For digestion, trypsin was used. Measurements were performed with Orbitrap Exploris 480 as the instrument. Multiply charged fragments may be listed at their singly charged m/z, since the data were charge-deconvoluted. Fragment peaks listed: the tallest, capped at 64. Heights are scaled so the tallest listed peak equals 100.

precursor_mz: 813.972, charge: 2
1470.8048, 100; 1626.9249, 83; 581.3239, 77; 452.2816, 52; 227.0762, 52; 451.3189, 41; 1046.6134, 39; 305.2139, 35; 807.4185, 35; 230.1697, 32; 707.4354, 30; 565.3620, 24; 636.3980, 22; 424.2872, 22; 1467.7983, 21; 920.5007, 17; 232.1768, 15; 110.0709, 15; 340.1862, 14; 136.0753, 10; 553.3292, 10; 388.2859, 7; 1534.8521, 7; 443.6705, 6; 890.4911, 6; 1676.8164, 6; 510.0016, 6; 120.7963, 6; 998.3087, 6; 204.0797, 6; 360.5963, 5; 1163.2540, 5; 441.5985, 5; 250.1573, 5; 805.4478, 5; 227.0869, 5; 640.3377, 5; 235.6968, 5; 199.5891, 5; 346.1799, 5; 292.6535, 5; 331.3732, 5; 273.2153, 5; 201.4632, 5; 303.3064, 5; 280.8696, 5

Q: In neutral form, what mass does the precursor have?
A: From (m/z − 1.00728) × 2 we get 1625.929 Da.

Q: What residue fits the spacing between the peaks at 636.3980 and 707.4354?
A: The observed gap, 71.0374, agrees with the residue mass of alanine (A), 71.0371.

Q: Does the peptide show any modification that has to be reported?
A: Yes, the peptide has a TMTpro tag on the N-terminus and a TMTpro tag on K9.

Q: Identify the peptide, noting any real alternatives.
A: (tmtpro)-FEPEIAANK(tmtpro)
Estimated confidence: 0.99

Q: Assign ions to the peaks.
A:
m/z 305.2139: whole tag
m/z 340.1862: internal PEI
m/z 424.2872: a1
m/z 451.3189: y1
m/z 452.2816: b1
m/z 553.3292: a2
m/z 565.3620: y2
m/z 581.3239: b2
m/z 636.3980: y3
m/z 707.4354: y4
m/z 805.4478: parent-NH3²⁺
m/z 807.4185: b4
m/z 920.5007: b5
m/z 1046.6134: y7
m/z 1626.9249: parent

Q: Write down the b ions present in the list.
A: b1, b2, b4 and b5.